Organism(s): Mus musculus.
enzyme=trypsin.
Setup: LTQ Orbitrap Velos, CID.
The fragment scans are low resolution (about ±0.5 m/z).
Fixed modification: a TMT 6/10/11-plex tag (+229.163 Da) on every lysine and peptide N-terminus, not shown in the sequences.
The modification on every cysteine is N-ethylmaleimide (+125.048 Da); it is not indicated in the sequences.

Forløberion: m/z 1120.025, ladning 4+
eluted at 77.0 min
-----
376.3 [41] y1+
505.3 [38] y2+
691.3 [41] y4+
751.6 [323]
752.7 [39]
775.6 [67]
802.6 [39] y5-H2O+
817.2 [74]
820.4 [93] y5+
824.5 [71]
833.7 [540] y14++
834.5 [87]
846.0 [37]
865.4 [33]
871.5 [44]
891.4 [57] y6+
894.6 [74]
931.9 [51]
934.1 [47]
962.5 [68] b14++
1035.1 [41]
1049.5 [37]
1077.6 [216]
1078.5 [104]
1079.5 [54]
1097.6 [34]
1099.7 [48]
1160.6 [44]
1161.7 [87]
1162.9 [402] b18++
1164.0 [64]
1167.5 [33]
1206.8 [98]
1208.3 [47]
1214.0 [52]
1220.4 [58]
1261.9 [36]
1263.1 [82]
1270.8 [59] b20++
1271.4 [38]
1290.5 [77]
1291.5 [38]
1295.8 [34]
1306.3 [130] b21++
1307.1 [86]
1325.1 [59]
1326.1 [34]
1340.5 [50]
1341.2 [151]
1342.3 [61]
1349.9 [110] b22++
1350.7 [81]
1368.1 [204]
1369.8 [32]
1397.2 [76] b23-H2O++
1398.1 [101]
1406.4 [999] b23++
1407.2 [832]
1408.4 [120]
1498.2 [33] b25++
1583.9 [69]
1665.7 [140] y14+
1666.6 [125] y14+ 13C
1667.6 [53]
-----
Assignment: LEDQMQEDREEGSFTEGLSEASLPSGLM[Oxidation]EGSAEDAEK selected as M+1
Conf.: fairly confident, 85%
Lower-ranked matches: none close
Mods: oxidation on M28; Formula: C179[13C]8H297N45[15N]2O75S2; Theoretical neutral mass: 4475.0522 Da; Share of listed intensity explained: 42%; Organism: Mus musculus; Stretches of unproven order: L1-F14, T15-L18, S19-E20, P24-S25, G26-S31, D34-A35